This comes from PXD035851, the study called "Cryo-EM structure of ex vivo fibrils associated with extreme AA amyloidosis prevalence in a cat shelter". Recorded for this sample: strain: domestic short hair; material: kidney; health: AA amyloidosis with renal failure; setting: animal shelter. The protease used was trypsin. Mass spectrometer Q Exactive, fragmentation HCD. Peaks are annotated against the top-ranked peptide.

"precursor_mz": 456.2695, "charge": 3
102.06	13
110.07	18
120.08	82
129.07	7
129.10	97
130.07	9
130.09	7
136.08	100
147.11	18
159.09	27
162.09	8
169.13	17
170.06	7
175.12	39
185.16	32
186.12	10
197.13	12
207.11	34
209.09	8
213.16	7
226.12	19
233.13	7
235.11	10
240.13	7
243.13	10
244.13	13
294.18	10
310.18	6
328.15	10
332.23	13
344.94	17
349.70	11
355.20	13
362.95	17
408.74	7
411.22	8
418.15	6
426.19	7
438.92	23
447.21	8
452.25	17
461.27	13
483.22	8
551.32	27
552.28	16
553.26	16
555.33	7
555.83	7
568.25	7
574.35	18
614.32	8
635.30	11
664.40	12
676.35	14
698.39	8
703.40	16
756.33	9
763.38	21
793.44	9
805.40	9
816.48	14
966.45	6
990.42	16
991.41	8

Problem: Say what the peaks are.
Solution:
147.11 y1
332.23 y3
461.27 y4
574.35 y5
703.40 y6
816.48 y7
408.74 y7(2+)
555.33 y10(2+)
355.20 b3
452.25 b4
551.32 b5
664.40 b6
793.44 b7
129.10 y1-18
130.09 y1-17
240.13 b2-18
102.06 imm. E
555.83 y10(2+) 13C

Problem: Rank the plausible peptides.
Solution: KEPPVLELEGKK
Confidence: 99%
Alternative assignments: none